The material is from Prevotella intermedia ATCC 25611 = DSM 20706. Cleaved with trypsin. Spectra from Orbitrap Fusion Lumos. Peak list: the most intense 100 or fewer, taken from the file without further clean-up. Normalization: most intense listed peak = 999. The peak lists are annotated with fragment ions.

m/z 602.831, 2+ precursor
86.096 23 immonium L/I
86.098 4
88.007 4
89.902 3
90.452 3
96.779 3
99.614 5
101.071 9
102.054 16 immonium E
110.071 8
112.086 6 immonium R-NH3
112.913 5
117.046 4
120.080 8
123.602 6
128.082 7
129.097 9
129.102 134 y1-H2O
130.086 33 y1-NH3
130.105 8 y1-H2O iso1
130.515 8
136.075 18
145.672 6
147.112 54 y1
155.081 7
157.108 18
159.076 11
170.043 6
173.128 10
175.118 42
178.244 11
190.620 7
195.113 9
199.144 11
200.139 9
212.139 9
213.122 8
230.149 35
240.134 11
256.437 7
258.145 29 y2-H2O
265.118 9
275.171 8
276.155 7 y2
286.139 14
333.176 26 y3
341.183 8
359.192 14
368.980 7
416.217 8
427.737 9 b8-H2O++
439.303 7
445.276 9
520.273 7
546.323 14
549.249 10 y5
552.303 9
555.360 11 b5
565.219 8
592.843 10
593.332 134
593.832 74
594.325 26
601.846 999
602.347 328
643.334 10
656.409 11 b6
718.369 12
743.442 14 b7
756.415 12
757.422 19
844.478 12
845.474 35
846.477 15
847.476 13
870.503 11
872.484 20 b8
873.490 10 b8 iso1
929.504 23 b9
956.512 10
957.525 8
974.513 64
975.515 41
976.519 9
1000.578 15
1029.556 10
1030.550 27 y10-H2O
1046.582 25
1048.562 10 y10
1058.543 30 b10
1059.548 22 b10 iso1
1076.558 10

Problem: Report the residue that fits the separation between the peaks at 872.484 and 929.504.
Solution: The peaks are 57.020 apart, matching glycine (G) with residue mass 57.021.

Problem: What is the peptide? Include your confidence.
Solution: RATILTSEGEK [0.99]
Further peaks fit a co-eluting peptide: TKEGLETGLQK (2+, m/z 602.33): 230.149 is b2, 275.171 is y2, 359.192 is b3, 445.276 is y4, 546.323 is y5, 845.474 is y8, 974.513 is y9